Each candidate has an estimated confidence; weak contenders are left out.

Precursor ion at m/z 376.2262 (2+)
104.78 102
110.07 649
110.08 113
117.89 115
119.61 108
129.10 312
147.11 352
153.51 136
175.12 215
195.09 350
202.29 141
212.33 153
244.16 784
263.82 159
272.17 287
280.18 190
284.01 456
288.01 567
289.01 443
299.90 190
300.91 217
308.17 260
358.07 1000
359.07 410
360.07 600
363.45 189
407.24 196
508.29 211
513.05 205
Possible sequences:
#1 HGIVTPK: 0.99
Formula: C34H58N10O9
Calculated mass: 750.4388 Da
Cleavages seen: 5 of 6
Order not shown by the fragments: H1-G2
Fragment ions: {"110.07": "immonium H", "129.10": "y1-18", "147.11": "y1", "195.09": "b2", "244.16": "y2", "280.18": "a3", "308.17": "b3", "407.24": "b4", "508.29": "b5"}

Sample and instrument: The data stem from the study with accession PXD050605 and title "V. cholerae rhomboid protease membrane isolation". Organism(s): Vibrio cholerae O1 biovar El Tor str. N16961. Cells lysed by French Press, membranes pelleted by ultracentrifugation, SDS-PAGE gel cut into 10 bands, in-gel trypsin digestion, nanoLC-MS/MS on Orbitrap Fusion Lumos, data-dependent acquisition. The sample: strain: N16961; material: membrane fraction; fraction: gel band 10. Peptides were produced with trypsin as the protease. Instrument: Orbitrap Fusion Lumos.